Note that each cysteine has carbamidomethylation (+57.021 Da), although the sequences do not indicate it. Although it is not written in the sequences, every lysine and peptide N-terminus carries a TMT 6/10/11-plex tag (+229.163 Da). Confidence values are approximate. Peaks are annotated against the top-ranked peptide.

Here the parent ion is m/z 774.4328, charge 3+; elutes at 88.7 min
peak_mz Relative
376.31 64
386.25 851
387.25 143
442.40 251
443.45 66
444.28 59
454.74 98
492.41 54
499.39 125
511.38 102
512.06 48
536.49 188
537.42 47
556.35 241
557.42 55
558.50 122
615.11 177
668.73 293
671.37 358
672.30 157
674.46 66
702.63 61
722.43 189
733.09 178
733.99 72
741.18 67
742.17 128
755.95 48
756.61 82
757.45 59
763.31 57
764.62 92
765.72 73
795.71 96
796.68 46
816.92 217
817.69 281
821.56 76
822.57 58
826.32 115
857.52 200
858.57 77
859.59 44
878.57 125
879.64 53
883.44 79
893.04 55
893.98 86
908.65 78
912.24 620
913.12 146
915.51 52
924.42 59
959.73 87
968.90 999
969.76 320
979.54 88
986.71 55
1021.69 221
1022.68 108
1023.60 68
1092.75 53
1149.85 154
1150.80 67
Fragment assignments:
386.25 → y3 +PNR
499.39 → y4 +L
556.35 → y5 +G
671.37 → y6 +D
857.52 → y8 +SV
442.40 → b2 +LV
908.65 → b6
1021.69 → b7 +I
1149.85 → b8 +Q
668.73 → b9++ +W
733.09 → b10++ +E
826.32 → b12++ +SV
912.24 → b14++ +DG
968.90 → b15++ +L
959.73 → b15-H2O++
511.38 → a3
387.25 → y3 isotope
443.45 → b2 isotope
557.42 → y5 isotope
672.30 → y6 isotope
858.57 → y8 isotope
1022.68 → b7 isotope
1150.80 → b8 isotope
Putative peptide: LVPQQLIQWESVDGLPNR - 0.99
Chemical formula: C102[13C]4H170N27[15N]O30 | Error: +1.0 ppm | Matched intensity: 59% | Cleavages seen: 10 of 17 | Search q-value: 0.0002 | Protein: Coenzyme Q-binding protein COQ10 START domain-containing protein (Synpcc7942_1511, Q31N28) | Location: 70-87 | Organism: Synechococcus elongatus

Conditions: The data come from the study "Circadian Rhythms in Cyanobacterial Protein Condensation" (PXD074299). Taxon: Synechococcus elongatus PCC 7942 = FACHB-805. Sample conditions: strain: PCC 7942; time: dawn; extract: soluble supernatant fraction. The sample was digested using trypsin. The instrument in this experiment was Orbitrap Fusion Lumos; ions were fragmented by CID. Fragment masses are of low resolution, good to about 0.5 m/z.